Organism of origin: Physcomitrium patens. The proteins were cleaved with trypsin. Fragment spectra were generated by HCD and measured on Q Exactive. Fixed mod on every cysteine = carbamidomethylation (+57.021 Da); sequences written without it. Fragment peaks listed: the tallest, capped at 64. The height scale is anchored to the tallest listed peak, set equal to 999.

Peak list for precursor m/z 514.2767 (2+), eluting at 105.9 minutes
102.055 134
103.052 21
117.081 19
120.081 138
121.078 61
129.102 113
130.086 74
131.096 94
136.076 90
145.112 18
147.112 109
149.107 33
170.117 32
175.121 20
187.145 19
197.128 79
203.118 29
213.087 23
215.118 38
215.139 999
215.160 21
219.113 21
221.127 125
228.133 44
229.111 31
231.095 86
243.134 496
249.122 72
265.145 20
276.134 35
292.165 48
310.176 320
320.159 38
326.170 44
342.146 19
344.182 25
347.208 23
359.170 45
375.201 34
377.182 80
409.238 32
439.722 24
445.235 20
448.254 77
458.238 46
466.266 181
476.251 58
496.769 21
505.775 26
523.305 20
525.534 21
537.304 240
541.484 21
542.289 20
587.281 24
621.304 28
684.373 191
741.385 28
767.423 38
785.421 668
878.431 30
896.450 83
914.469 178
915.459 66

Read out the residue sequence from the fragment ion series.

Precursor neutral mass is 1026.539 Da (m/z 514.2767, charge state 2+).

y ladder, read from the C-terminal end, beginning with water plus a proton (19.018):
y1 147.112: +128.094 = K
y2 310.176: +163.064 = Y
y ion 466.266: +156.090 = perhaps R, or G + V (order unknown)
y ion 537.304: +71.038 = A
y ion 684.373: +147.069 = F
y ion 785.421: +101.048 = T
y ion 914.469: +129.048 = E
The last y ion falls 113.08 short of MH+, which corresponds to L/I

b series from the N-terminal end, starting value H+ (1.007):
b2 243.134: +242.127 = perhaps E + L/I, or K + N (order unknown)
b3 344.182: +101.048 = T

These steps get as far as LETFA[gap 156.090]YK, leaving the gaps open. I and L are not distinguished.

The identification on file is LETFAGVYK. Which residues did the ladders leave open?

The gap of 156.090 is GV, calculated 156.090.
Its calculated mass is 1026.539 Da, and the precursor gives 1026.539.

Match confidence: 0.99
Assigned peaks: imm. E = 102.055, imm. F = 120.081, y_1-H2O = 129.102, y_1-NH3 = 130.086, imm. Y = 136.076, y_1 = 147.112, a_2 = 215.139, int(FA) = 219.113, int(TF-CO) = 221.127, int(AGV) = 228.133, b_2 = 243.134, int(TF) = 249.122, int(FAG) = 276.134, y_2-H2O = 292.165, y_2 = 310.176, int(TFA) = 320.159, b_3-H2O = 326.170, b_3 = 344.182, int(FAGV) = 375.201, int(TFAG) = 377.182, y_4-H2O = 448.254, y_4 = 466.266, y_5 = 537.304, y_6 = 684.373, y_7 = 785.421, y_8-H2O = 896.450, y_8 = 914.469